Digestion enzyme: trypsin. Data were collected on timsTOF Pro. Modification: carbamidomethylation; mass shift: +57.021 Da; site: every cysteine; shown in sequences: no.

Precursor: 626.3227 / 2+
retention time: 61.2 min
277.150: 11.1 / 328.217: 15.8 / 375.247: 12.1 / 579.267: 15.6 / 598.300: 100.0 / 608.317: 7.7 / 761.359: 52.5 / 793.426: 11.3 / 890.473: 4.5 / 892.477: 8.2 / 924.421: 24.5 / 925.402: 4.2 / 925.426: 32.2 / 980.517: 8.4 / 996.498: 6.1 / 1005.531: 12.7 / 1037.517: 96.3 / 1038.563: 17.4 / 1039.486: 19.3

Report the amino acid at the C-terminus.
That is arginine (R).

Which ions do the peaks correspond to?
- 598.300: y4
- 761.359: y5
- 924.421: y6
- 1037.517: y7
- 328.217: b3

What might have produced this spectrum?
TILYYPYYR
Confidence: 99%

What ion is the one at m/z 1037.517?
The peak at m/z 1037.517 is the ion y7, which here means the last 7 residues (LYYPYYR), charge 1+.

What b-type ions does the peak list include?
b3.

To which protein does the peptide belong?
RagB/SusD family nutrient uptake outer membrane protein (BKM63_20800, A0A1J7CE54), residues 341 to 349; number of other genes with the same peptide: 1.